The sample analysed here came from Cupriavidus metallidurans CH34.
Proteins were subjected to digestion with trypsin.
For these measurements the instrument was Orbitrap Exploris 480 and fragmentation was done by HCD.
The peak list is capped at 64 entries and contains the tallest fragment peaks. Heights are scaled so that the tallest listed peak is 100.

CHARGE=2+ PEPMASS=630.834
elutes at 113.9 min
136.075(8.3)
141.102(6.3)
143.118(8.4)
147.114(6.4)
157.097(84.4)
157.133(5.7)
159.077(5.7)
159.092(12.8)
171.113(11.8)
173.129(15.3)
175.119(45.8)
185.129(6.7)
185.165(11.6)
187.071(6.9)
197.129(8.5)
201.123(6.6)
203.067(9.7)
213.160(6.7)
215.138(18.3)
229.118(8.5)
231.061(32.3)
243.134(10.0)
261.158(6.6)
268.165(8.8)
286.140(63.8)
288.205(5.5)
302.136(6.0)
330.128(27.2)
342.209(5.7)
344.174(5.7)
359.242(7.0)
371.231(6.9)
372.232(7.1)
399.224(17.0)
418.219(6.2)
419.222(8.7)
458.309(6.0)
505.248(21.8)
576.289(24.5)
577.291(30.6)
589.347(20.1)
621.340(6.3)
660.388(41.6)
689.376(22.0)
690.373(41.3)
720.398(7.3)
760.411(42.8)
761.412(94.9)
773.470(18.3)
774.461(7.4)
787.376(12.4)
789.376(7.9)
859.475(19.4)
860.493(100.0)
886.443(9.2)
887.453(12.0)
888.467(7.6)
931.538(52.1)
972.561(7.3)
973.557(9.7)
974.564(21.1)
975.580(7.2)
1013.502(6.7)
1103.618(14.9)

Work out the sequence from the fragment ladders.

The neutral mass calculated from the precursor m/z 630.834 and charge 2+ is 1259.653 Da.

The y ions, taken from the C-terminus, build up from water plus a proton (19.018):
y1 175.119: +156.101 = R
y2 288.205: +113.086 = L/I
y3 359.242: +71.037 = A
y4 458.309: +99.067 = V
y5 589.347: +131.038 = M
y6 660.388: +71.041 = A
y7 773.470: +113.082 = L/I
y8 860.493: +87.023 = S
y9 931.538: +71.045 = A
Interval from the last y ion to the full peptide (MH+): 329.12 = residues left unassigned

b series from the N-terminal end, starting value H+ (1.007):
b2 231.061: +230.054 = a gap consistent with D + D
b3 330.128: +99.067 = V

These singly charged ions give only part of the sequence: [230.054 Da]VASLAMVALR. Mass does not tell L from I, so L stands for either.

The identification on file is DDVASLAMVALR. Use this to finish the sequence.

230.054: DD, 230.054 by calculation
Total: 1259.654 Da calculated, 1259.653 Da from the precursor.

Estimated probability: 99%
Interpreted peaks:
860.493,y(8)
286.140,internal-DVA
931.538,y(9)
175.119,y(1)
660.388,y(6)
231.061,b(2)
330.128,b(3)
589.347,y(5)
773.470,y(7)
203.067,a(2)
359.242,y(3)
371.231,internal-VASL
458.309,y(4)
302.136,a(3)
342.209,y(3)-NH3
288.205,y(2)